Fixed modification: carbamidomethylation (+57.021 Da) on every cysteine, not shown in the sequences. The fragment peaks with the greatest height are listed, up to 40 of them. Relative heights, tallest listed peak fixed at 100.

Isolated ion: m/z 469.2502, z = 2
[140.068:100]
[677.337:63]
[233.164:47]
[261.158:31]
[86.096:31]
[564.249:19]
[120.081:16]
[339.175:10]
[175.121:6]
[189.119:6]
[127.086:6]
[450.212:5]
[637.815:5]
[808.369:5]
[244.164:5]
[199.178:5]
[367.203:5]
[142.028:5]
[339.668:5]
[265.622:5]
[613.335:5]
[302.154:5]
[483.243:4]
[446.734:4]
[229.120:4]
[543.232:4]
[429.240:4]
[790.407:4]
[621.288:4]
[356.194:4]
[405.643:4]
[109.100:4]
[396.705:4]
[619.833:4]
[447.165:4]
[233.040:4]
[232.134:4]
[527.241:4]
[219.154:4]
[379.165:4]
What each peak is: y1+ = 175.121, y3+ = 450.212, y4+ = 564.249, y5+ = 677.337, y5++ = 339.175, b2+ = 261.158, y5-CH4SO+ = 613.335, a2+ = 233.164, int. LNQ = 356.194, imm L/I = 86.096, imm F = 120.081
Best candidate: FILNQM(ox)R [fairly confident, 95%]
Modifications: oxidation on M6 | Molecular formula: C41H68N12O11S | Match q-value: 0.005 | Residues the ladder does not order: F1-I2, Q5-M6

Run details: Origin (species): Morus alba. Recorded for this sample: material: suspension culture cells; extract: total protein, phenol extraction, tryptic digest. Cleavage enzyme: trypsin. Data were collected with CID fragmentation on 6550 iFunnel Q-TOF LC/MS.